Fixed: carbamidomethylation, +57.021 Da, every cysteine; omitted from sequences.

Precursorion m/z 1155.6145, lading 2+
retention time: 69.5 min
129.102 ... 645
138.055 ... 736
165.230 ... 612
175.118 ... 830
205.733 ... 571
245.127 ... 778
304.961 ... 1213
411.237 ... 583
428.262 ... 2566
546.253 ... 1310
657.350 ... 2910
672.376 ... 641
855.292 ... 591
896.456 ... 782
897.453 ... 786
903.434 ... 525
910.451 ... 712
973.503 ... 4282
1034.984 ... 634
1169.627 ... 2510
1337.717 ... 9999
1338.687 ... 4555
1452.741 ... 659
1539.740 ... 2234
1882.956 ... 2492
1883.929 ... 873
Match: KLWPFVSDPAPVPSSQAAVSAR (90%)
Chemical formula: C106H164N28O30 | Calculated monoisotopic mass: 2309.2168 Da | Error: -1.0 ppm | Share of listed intensity explained: 64% | Source protein: Syntaxin-binding protein 2 (Stxbp2, Q64324) | Neutral mass: 2309.214 Da | Order not fixed by the main ion series: K1-W3, P4-F5, P9-A10, P11-V12, P13-A21
Peak annotations: b12 = 1337.717 | b8 = 973.503 | b3 = 428.262 | y12 = 1169.627 | y19 = 1882.956 | y16 = 1539.740 | PFVSD internal = 546.253 | y1 = 175.118 | PF internal = 245.127 | y15 = 1452.741 | b5 = 672.376 | b3-NH3 = 411.237

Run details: The sample analysed here came from Mus musculus. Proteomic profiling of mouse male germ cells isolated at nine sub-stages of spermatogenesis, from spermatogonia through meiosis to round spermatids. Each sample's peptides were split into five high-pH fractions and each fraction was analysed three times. Recorded for this sample: material: male germ cells; fraction: fraction 5. Cleaved with trypsin. Data were collected with HCD fragmentation on Q Exactive HF.